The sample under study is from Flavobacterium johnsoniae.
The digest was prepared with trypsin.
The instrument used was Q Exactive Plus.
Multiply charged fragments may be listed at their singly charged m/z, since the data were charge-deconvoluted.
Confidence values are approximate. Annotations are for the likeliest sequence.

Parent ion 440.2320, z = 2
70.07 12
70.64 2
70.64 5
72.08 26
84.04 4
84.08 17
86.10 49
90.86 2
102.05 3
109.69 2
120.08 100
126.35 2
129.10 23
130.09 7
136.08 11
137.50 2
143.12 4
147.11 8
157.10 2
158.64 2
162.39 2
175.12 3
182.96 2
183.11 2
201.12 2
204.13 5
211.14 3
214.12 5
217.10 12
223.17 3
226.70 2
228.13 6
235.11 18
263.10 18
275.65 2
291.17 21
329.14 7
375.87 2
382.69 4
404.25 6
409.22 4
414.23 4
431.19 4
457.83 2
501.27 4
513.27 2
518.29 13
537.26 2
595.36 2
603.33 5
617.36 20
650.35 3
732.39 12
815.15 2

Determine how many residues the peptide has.
Number of residues: 8.

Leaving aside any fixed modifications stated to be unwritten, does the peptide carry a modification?
Negative.

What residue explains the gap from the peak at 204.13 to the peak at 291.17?
Spacing 87.04 -> serine (S), residue mass 87.03.

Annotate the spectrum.
- 147.11: y1
- 204.13: y2
- 291.17: y3
- 404.25: y4
- 518.29: y5
- 617.36: y6
- 732.39: y7
- 263.10: b2
- 129.10: y1-H2O
- 130.09: y1-NH3
- 501.27: y5-NH3
- 235.11: a2
- 183.11: int. IS-H2O
- 201.12: int. IS
- 214.12: int. VN
- 228.13: int. NI
- 329.14: int. DVN
- 414.23: int. VNIS
- 72.08: Imm-V
- 84.08: Imm-K-NH3
- 86.10: Imm-L/I
- 120.08: Imm-F

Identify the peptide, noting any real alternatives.
FDVNISGK
ID confidence: very high